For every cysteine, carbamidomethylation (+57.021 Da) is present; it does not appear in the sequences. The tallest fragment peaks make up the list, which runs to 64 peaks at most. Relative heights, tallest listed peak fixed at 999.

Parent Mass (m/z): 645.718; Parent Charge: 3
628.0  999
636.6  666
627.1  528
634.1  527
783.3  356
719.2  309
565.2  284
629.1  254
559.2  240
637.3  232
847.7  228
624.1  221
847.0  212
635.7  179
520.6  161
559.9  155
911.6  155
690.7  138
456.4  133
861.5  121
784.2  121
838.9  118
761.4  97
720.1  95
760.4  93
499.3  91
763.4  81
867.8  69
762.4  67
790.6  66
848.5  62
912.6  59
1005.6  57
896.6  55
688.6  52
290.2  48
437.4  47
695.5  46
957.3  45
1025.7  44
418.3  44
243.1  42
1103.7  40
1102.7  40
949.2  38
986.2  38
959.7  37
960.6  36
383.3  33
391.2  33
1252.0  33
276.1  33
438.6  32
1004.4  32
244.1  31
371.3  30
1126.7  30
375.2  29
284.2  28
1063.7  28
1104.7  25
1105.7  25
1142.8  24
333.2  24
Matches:
#1 IEQQGLNIKPQIVVVTR (confident)
Mods: none | Formula: C86H151N25O25 | Calculated monoisotopic mass: 1934.1313 Da | Intensity explained: 32% | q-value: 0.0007 | Observed mass: 1934.132 Da | Stretches of unproven order: I1-E2, N7-I8, K9-V14, T16-R17
Marked peaks:
ion	m/z
b2	243.1
y2	276.1
b3	371.3
y3	375.2
y8++ or y4-H2O	456.4
b4	499.3
y9++	520.6
y15+++	565.2
y11++	634.1
y12++	690.7
y13++	719.2
y14++ or b7	783.3
y15++	847.0
b8	896.6
y8 or y16++	911.6
b10-H2O	1103.7
b10-H2O isotope	1104.7

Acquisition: The sample comes from Populus tremula x Populus alba. Conditions of this sample: strain: INRA 717-1B4; material: leaf; extract: chitin bead affinity pull-down, SDS-PAGE gel slice in-gel tryptic digest. The peptides result from digestion with trypsin. Acquired on LTQ Orbitrap Velos. MS2 resolution: low (0.5 m/z tolerance).